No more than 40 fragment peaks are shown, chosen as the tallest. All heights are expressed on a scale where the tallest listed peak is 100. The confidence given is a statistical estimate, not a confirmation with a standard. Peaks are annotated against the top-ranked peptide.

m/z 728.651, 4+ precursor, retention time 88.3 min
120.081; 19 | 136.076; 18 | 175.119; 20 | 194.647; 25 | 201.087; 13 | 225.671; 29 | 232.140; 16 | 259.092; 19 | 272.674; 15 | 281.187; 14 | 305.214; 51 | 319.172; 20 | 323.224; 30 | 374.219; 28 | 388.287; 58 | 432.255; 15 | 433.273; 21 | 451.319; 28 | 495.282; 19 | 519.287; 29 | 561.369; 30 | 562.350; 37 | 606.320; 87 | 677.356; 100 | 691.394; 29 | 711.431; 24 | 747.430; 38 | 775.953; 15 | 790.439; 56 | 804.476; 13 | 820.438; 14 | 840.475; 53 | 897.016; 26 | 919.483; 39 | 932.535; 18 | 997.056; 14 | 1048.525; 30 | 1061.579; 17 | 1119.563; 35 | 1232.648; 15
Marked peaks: y1 175.119; int. AE 201.087; y2 232.140; int. EE 259.092; b2-NH3^2 272.674; b2^2 281.187; whole tag 305.214; y3 319.172; b4^2 374.219; y4 432.255; b6^2 495.282; y5 519.287; b2 561.369; int. EK(tmtpro) 562.350; y6 606.320; y7 677.356; int. EK(tmtpro)E 691.394; b7^2 711.431; b4 747.430; b8^2 775.953; y8 790.439; int. LEK(tmtpro)E 804.476; int. EK(tmtpro)EE 820.438; b9^2 840.475; b10^2 897.016; y9 919.483; b11^2 932.535; b12^2 997.056; y10 1048.525; b13^2 1061.579; y11 1119.563; y12 1232.648
Best candidate: (tmtpro)-KQADLEK(tmtpro)EELAEELASSLSGR, probability 0.60; else K(tmtpro)QADLEK(tmtpro)EELAEELASSLSGR, probability 0.40
These differ only in where the modification sits.
Protein: Myosin-11 (MYH11, P35749); Position in protein: 1704-1724

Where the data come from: The sample comes from Homo sapiens. Proteins were proteolysed with trypsin. Spectra from Orbitrap Exploris 480, fragmentation method HCD.